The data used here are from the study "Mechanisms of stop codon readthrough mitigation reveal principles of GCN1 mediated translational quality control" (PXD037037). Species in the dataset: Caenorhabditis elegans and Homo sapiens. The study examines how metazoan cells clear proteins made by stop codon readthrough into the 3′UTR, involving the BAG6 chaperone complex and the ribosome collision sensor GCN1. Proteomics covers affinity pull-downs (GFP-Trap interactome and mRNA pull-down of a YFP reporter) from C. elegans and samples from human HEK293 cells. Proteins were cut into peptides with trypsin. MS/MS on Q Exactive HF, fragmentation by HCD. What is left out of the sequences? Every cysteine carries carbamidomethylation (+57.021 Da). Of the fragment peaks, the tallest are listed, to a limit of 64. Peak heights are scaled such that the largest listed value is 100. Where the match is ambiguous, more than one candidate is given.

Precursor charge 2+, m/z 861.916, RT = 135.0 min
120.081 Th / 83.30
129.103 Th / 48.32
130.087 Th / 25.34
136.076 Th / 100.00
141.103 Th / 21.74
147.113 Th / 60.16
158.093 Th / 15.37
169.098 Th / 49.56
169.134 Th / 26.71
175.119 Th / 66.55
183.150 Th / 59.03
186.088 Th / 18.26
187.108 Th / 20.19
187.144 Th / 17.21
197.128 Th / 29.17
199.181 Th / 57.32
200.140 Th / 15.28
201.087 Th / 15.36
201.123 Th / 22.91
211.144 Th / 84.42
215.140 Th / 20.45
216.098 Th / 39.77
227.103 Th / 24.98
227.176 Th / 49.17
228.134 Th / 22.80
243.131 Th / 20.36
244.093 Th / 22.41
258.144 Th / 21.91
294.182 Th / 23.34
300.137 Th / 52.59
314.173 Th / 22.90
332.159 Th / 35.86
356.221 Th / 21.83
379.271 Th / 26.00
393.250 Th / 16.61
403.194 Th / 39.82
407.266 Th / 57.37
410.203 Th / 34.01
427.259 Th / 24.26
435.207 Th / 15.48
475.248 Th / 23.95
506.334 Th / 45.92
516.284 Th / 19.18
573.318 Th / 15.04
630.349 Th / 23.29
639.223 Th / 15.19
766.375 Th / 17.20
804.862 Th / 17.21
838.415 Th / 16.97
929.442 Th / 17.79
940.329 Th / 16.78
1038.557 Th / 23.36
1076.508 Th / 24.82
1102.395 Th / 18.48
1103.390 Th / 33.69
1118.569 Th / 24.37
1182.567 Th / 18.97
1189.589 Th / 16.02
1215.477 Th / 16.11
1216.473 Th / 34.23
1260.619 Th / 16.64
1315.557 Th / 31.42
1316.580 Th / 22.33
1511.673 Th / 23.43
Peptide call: MPAYALFYYQEAQK, probability 0.99
Mods: none; Calculated monoisotopic mass: 1721.8123 Da; Intensity explained: 29%; Backbone bonds with an ion: 8 of 13; Source protein: Cell division cycle protein 23 homolog (mat-3, Q19294); Location: 483-496; Organism: Caenorhabditis elegans; Neutral mass: 1721.817 Da
Fragment ions:
- 147.113: y1 +K
- 475.248: y4 +EAQ
- 766.375: y6 +YQ
- 929.442: y7 +Y
- 1076.508: y8 +F
- 1189.589: y9 +L
- 1260.619: y10 +A
- 300.137: b3 +MPA
- 129.103: y1-H2O
- 130.087: y1-NH3
- 258.144: y2-NH3
- 332.159: int PAY
- 516.284: int PAYAL
- 120.081: imm. F
- 136.076: imm. Y
Looks chimeric with: IIEAIYEM(ox)LGPEVTK/2 at m/z 861.46, with b2 227.176, b3 356.221, b4 427.259, y6 630.349, y10 1182.567